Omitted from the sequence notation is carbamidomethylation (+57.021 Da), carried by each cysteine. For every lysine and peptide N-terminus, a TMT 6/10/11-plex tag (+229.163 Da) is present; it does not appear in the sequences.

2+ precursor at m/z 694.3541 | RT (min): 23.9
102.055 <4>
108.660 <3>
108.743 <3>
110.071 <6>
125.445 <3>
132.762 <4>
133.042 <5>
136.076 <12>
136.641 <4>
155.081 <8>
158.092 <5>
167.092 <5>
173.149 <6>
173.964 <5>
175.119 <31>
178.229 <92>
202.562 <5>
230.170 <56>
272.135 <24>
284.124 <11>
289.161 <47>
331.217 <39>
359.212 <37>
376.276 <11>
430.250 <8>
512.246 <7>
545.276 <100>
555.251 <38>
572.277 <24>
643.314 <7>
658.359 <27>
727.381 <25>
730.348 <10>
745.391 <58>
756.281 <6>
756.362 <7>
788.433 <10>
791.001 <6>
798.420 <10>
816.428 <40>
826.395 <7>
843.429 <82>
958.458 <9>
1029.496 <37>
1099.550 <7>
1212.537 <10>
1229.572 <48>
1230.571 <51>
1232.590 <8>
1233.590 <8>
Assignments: y1 +R (175.119) | y2 +N (289.161) | y5 +PGE (572.277) | y6 +A (643.314) | y7 +S (730.348) | y8 +L (843.429) | y9 +D (958.458) | y10 +A (1029.496) | b1 +E (359.212) | b2 +A (430.250) | b3 +D (545.276) | b4 +L (658.359) | b5 +S (745.391) | b6 +A (816.428) | b9 +PGE (1099.550) | y1-NH3 (158.092) | y2-NH3 (272.135) | y5-NH3 (555.251) | b5-H2O (727.381) | b6-H2O (798.420) | a1 (331.217) | a6 (788.433) | int. PG (155.081) | int. PGE (284.124) | imm. E (102.055) | tag ion (230.170)
Putative IDs: {"EADLSAPGENR": "99%"}
Modifications: only the fixed ones
Formula: C54[13C]4H95N16[15N]O22
Calculated monoisotopic mass: 1386.6942 Da
Mass error: -0.4 ppm
Share of listed intensity explained: 70%

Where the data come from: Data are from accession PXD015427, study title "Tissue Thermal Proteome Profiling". Material from Rattus norvegicus was analysed. Thermal proteome profiling is applied to tissues from animals dosed with the histone deacetylase inhibitor panobinostat, and to whole blood, to map proteome-wide thermal stability and organ-specific target and off-target engagement. Samples heated across a temperature range are multiplexed with TMT10 labels, so each run holds several temperature points. Enzyme: trypsin. Fragmentation was carried out by HCD, with Q Exactive as the instrument.